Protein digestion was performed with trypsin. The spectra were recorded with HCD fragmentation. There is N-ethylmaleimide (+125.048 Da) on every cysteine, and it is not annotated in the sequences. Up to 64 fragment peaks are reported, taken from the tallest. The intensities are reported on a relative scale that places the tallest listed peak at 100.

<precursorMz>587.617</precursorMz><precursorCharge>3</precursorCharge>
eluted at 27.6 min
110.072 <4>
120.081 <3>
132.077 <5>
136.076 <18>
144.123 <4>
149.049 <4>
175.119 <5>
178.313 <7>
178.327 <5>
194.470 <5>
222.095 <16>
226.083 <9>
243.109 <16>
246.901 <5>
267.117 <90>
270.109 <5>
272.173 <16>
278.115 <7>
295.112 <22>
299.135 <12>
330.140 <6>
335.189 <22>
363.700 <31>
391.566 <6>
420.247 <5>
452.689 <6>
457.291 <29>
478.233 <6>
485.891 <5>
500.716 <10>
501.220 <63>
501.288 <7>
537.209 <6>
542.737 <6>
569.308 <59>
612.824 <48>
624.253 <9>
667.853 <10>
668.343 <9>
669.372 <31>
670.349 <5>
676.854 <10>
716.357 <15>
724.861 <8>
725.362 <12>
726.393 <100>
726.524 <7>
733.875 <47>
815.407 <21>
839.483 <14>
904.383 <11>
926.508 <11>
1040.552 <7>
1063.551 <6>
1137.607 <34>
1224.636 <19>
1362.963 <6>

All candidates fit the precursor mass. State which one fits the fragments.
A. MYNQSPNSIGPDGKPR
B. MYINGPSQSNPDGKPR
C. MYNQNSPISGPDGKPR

Answer A: MYNQSPNSIGPDGKPR.

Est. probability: 99%
Assigned peaks:
y7 726.39
a2 267.12
y11 2+ 569.31
y12 2+ 612.82
y14 2+ 733.88
y11 1137.61
y7 2+ 363.70
y6 669.37
y4 457.29
y6 2+ 335.19
b2 295.11
y15 2+ 815.41
y12 1224.64
imm Y 136.08
y2 272.17
int NQ 243.11
y8 839.48
y14-NH3 2+ 725.36
int SPN 299.14
y9 926.51
y13-H2O 2+ 667.85
y13 2+ 676.85
y13-NH3 2+ 668.34
b5 624.25
int YN 278.12
y10 1040.55
int NQS 330.14
y1 175.12
y8 2+ 420.25
int GPD 270.11